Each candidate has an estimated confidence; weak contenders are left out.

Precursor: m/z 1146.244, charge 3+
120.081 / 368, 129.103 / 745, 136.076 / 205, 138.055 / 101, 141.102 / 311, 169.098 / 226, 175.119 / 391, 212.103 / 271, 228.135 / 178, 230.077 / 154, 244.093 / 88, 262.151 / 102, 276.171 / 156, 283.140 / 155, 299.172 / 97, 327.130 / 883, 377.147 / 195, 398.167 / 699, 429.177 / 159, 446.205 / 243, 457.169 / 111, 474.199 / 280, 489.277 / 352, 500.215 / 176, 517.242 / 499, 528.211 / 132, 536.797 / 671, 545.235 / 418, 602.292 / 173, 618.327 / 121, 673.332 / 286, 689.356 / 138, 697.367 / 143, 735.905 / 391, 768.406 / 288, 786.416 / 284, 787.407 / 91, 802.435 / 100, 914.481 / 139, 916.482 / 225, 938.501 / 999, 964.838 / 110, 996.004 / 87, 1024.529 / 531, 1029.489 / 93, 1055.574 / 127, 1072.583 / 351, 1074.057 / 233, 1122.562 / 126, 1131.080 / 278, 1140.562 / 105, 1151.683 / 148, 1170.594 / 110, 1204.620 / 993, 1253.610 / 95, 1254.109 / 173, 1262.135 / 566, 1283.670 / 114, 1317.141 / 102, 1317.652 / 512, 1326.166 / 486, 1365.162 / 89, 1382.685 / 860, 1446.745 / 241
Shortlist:
- APNDFKLQDFNVGDYIEAVLDRNLAENISR - secure
Modified residues: none
Formula: C151H234N42O50
Theoretical neutral mass: 3435.7059 Da
Share of listed intensity explained: 88%
Bonds covered: 22 of 29
Source protein: Glycogen phosphorylase, brain form (PYGB, P11216)
Protein positions: 249-278
Organism: Homo sapiens
Precursor neutral mass: 3435.710 Da
Peaks accounted for:
120.081 / 368 [imm. F], 129.103 / 745 [?], 136.076 / 205 [imm. Y], 138.055 / 101 [?], 141.102 / 311 [a2], 169.098 / 226 [b2], 175.119 / 391 [y1], 212.103 / 271 [PN internal], 228.135 / 178 [NL internal], 230.077 / 154 [ND internal], 244.093 / 88 [QD internal], 262.151 / 102 [y2], 276.171 / 156 [FK internal], 283.140 / 155 [b3], 299.172 / 97 [NLA internal], 327.130 / 883 [PND internal], 377.147 / 195 [NDF internal], 398.167 / 699 [b4], 429.177 / 159 [?], 446.205 / 243 [?], 457.169 / 111 [?], 474.199 / 280 [PNDF internal], 489.277 / 352 [y4], 500.215 / 176 [?], 517.242 / 499 [a5], 528.211 / 132 [b5-NH3], 536.797 / 671 [y9++], 545.235 / 418 [b5], 602.292 / 173 [PNDFK internal], 618.327 / 121 [y5], 673.332 / 286 [b6], 689.356 / 138 [y6], 697.367 / 143 [?], 735.905 / 391 [y13++], 768.406 / 288 [b7-H2O], 786.416 / 284 [b7], 787.407 / 91 [?], 802.435 / 100 [y7], 914.481 / 139 [b8], 916.482 / 225 [y8], 938.501 / 999 [y16++], 964.838 / 110 [?], 996.004 / 87 [y17++], 1024.529 / 531 [y18++], 1029.489 / 93 [b9], 1055.574 / 127 [y9-NH3], 1072.583 / 351 [y9], 1074.057 / 233 [y19++], 1122.562 / 126 [y20-NH3++], 1131.080 / 278 [y20++], 1140.562 / 105 [p-NH3+++], 1151.683 / 148 [?], 1170.594 / 110 [y10-NH3], 1204.620 / 993 [y21++], 1253.610 / 95 [y22-NH3++], 1254.109 / 173 [y22-NH3++ 13C], 1262.135 / 566 [y22++], 1283.670 / 114 [y11-NH3], 1317.141 / 102 [y23-H2O++], 1317.652 / 512 [y23-NH3++], 1326.166 / 486 [y23++], 1365.162 / 89 [?], 1382.685 / 860 [y24++], 1446.745 / 241 [y25++]

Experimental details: Sample: Homo sapiens. Sample details: material: peripheral blood mononuclear cells; treatment: untreated control; extract: cytoplasmic proteins; method: LC-MS/MS, Q Exactive. Digestion: trypsin. Peptides were fragmented with HCD.